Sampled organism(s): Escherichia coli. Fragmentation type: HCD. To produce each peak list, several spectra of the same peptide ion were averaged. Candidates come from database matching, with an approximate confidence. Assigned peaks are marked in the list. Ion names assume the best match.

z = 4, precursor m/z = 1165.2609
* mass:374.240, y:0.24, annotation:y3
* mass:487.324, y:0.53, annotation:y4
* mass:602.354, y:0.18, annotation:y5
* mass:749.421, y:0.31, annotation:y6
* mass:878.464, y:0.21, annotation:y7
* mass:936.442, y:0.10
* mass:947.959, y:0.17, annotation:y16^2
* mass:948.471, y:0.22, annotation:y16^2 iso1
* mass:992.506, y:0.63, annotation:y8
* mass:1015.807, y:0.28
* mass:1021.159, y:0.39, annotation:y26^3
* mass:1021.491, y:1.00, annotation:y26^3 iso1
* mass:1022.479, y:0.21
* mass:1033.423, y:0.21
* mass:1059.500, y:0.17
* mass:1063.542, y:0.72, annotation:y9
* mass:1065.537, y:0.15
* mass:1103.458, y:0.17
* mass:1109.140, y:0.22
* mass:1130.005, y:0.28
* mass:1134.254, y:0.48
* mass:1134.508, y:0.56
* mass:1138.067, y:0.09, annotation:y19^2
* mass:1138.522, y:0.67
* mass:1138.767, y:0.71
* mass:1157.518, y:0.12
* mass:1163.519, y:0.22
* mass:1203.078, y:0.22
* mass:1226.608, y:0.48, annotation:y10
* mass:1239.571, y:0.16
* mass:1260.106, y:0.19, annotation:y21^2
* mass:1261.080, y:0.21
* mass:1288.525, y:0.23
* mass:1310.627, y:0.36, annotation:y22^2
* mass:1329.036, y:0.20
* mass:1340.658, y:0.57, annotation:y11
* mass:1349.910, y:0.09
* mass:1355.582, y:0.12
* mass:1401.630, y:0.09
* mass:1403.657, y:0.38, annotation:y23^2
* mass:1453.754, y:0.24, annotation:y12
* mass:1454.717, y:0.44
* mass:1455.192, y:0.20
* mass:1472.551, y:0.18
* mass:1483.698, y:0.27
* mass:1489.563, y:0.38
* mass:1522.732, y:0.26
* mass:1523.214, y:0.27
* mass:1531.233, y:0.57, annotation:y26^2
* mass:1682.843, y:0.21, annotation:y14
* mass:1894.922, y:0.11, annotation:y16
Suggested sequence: GGNM[+15.9949]VDRDWM[+15.9949]DSSNPGTWTDESRHPDTQLNYANEFDLNIK
Confidence in the match: 90%
Could also be: n/a
Mods: oxidation on M4 and oxidation on M10; Monoisotopic mass: 4657.0146 Da; Matched intensity: 50%; Backbone bonds with an ion: 17 of 39; Stretches of unproven order: G1-N14, P15-T17, D20-E21, S22-H24, P25-D26, T27-Q28, N38-K40